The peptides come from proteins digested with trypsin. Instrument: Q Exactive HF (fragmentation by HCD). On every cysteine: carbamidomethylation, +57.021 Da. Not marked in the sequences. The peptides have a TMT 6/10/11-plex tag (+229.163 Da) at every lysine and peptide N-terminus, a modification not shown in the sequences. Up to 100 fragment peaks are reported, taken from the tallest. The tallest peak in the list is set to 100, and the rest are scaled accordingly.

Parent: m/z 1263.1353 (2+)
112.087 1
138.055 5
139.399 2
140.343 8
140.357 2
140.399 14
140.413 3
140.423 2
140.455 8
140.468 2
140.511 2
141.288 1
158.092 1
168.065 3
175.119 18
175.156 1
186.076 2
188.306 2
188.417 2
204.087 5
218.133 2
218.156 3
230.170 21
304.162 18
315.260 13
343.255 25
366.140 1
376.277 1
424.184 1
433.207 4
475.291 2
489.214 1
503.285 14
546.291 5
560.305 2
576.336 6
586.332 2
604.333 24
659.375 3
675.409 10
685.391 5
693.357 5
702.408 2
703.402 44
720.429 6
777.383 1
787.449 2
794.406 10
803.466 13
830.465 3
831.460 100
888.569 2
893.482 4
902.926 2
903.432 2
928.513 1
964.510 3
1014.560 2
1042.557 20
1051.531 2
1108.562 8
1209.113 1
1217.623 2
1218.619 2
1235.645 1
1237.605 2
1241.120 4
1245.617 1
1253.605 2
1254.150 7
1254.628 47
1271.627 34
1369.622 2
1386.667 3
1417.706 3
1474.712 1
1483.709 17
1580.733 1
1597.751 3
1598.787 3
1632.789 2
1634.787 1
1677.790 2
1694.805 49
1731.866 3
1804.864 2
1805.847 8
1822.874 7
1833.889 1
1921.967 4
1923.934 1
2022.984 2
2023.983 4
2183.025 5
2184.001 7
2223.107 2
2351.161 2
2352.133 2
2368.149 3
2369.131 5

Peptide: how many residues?
Residues: 20.

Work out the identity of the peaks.
y1 +R	175.119
y2 +E	304.162
y3 +E	433.207
y4 +L	546.291
y5 +F	693.357
y6 +T	794.406
y7 +V	893.482
y8 +A	964.510
y10 +GS	1108.562
y11 +Y	1271.627
y12 +D	1386.667
y13 +P	1483.709
y14 +N	1597.751
y15 +P	1694.805
y16 +Q	1822.874
y18 +TV	2022.984
y19 +C	2183.025
b1 +I	343.255
b2 +C	503.285
b3 +T	604.333
b4 +V	703.402
b5 +Q	831.460
b6 +P	928.513
b7 +N	1042.557
b9 +PD	1254.628
b10 +Y	1417.706
b11 +G	1474.712
b13 +SA	1632.789
b14 +V	1731.866
b19	2351.161
y1-NH3	158.092
y6-NH3	777.383
y12-NH3	1369.622
y14-NH3	1580.733
y15-NH3	1677.790
y16-H2O	1804.864
y16-NH3	1805.847
y16-H2O++	902.926
b4-H2O	685.391
b9-NH3	1237.605
a1	315.260
a2	475.291
a3	576.336
a4	675.409
a5	803.466
a7	1014.560
PNPD internal	424.184
CTVQ internal	489.214
imm R-NH3	112.087
whole tag	230.170
y16-H2O++ iso1	903.432
y18 iso1	2023.983

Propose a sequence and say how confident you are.
ICTVQPNPDYGSAVTFLEER (99%)

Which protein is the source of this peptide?
Aminoacylase-1A (Acy1a, Q6AYS7), residues 22 to 41 (shared; other genes: 2).